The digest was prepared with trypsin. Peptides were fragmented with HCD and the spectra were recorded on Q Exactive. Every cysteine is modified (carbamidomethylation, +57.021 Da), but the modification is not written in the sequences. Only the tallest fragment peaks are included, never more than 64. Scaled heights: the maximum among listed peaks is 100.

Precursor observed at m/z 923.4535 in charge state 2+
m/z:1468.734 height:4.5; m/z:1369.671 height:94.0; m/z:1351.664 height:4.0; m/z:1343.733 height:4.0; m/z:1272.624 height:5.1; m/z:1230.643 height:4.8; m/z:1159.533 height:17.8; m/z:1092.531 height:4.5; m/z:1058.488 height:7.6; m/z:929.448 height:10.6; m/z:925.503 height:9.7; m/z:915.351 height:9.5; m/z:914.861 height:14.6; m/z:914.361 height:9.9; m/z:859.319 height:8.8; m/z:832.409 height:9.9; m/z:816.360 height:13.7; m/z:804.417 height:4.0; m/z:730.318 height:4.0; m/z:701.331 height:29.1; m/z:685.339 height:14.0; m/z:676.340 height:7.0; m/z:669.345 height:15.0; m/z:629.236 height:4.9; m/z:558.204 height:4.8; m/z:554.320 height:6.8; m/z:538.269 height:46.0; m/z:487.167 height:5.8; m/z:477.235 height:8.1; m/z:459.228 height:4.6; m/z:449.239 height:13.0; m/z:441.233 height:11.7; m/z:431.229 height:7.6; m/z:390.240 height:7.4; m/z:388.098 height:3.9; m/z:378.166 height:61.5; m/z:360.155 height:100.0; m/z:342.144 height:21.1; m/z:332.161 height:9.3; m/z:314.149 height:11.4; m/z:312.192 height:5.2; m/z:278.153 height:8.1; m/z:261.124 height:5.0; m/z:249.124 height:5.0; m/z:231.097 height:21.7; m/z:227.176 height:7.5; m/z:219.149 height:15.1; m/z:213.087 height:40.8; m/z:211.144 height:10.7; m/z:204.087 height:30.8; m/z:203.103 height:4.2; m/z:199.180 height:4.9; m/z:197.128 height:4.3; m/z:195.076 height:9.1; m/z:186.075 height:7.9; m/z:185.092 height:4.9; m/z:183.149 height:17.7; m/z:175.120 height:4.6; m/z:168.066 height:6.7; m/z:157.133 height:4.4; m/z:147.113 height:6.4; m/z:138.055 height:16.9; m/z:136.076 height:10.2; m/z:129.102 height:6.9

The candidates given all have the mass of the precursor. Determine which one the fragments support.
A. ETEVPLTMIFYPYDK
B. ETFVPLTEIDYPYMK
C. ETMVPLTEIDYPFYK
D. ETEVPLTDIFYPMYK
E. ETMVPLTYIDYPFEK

B, that is, ETFVPLTEIDYPYMK.

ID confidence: firm, 99%
Assigned peaks: 360.155 (b3-H2O), 1369.671 (y11), 378.166 (b3), 538.269 (y4), 213.087 (b2-H2O), 701.331 (y5), 231.097 (b2), 1159.533 (y9), 183.149 (internal-PL-CO), 669.345 (internal-PLTEID), 685.339 (y11++), 816.360 (y6), 449.239 (a4), 441.233 (internal-PLTE), 211.144 (internal-PL), 929.448 (y7), 136.076 (imm Y), 278.153 (y2), 477.235 (b4), 1058.488 (y8), 676.340 (y11-H2O++), 129.102 (y1-H2O), 554.320 (internal-PLTEI), 147.113 (y1), 312.192 (internal-PLT), 1272.624 (y10), 261.124 (y2-NH3), 249.124 (internal-TF), 459.228 (b4-H2O), 1468.734 (y12), 197.128 (internal-VP), 203.103 (a2), 1351.664 (y11-H2O)